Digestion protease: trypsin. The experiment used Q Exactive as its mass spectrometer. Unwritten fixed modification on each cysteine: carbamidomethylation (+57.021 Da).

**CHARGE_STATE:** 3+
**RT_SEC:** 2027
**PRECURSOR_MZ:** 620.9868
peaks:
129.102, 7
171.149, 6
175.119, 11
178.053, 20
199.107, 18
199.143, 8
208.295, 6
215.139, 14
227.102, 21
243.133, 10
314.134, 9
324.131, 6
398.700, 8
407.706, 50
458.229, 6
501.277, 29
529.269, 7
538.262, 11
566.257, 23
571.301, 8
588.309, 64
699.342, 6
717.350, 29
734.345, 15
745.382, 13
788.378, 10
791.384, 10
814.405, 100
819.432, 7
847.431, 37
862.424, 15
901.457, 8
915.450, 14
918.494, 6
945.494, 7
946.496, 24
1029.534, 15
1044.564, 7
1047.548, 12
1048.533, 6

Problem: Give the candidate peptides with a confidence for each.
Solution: LEDAHPALVTPESPTQR
Conf.: confident
Next best: n/a

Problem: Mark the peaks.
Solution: 175.119 (y1 +R), 501.277 (y4 +PTQ), 588.309 (y5 +S), 717.350 (y6 +E), 814.405 (y7 +P), 407.706 (y7^2), 915.450 (y8 +T), 458.229 (y8^2), 243.133 (b2 +LE), 566.257 (b5 +DAH), 734.345 (b7 +PA), 847.431 (b8 +L), 946.496 (b9 +V), 1047.548 (b10 +T), 699.342 (y6-18), 398.700 (y7-18^2), 1029.534 (b10-18), 215.139 (a2), 538.262 (a5), 819.432 (a8), 199.107 (int TP), 227.102 (int PE), 314.134 (int PES), 324.131 (int DAH)

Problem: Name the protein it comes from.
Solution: DNA ligase (ligA, A0A9R0NTA0), residues 71 to 87.

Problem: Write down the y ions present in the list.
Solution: y1, y4, y5, y6, y7 and y8.

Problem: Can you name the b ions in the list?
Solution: b2, b5, b7, b8, b9 and b10.

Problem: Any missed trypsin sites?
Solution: No.